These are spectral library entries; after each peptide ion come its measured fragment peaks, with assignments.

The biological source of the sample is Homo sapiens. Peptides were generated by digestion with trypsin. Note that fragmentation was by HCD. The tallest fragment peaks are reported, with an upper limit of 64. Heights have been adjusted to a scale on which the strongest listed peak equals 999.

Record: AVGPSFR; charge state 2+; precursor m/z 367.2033
120.081: 16 = imm F
127.087: 48 = internal GP-CO
143.118: 495 = a(2)
155.081: 32 = internal GP
158.092: 15 = y(1)-NH3
171.113: 128 = b(2)
175.119: 77 = y(1)
242.113: 15 = internal GPS
253.639: 113 = y(4)++
282.150: 38 = y(5)++
284.258: 10
315.231: 17
322.188: 36 = y(2)
328.977: 13
332.019: 28
336.675: 60
349.237: 10
356.972: 31
363.231: 26
371.170: 11
409.219: 150 = y(3)
506.272: 142 = y(4)
545.282: 34 = y(5)-H2O
546.267: 73 = y(5)-NH3
563.294: 999 = y(5)
662.360: 27 = y(6)
Reliability: almost certain

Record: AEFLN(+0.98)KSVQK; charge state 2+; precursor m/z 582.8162
101.071: 75 = imm Q
102.055: 151 = imm E
120.081: 672 = imm F
129.102: 393 = y(1)-H2O
130.086: 232 = y(1)-NH3
136.076: 60
147.113: 349 = y(1)
155.082: 117
173.092: 672 = a(2)
173.128: 46
175.120: 47
187.146: 82
197.129: 127
201.087: 999 = b(2)
215.140: 91
233.166: 109
249.128: 71
257.163: 100 = y(2)-H2O
258.145: 234 = y(2)-NH3
275.174: 140 = y(2)
294.184: 200
326.173: 108
348.155: 358 = b(3)
374.244: 128 = y(3)
376.190: 48 = internal FLN(+0.98)
409.248: 67 = y(7)++
410.044: 46
461.275: 169 = y(4)
462.287: 74
482.779: 315 = y(8)++
526.773: 129
538.304: 95
538.806: 117
547.296: 250 = y(9)++
547.811: 98
558.291: 82
574.315: 98
589.367: 165 = y(5)
671.375: 51
672.385: 77
688.381: 46
704.393: 591 = y(6)
709.371: 90
761.826: 63
773.405: 98
791.428: 128
799.505: 52
817.487: 445 = y(7)
818.473: 213
819.501: 49
822.455: 76
864.223: 46
872.467: 126 = b(8)-H2O
890.486: 146
947.554: 64
950.860: 60
951.517: 113
964.550: 461 = y(8)
987.556: 75
1000.537: 61
1018.547: 80
1046.745: 51
1052.533: 164
1086.913: 47
Reliability: almost certain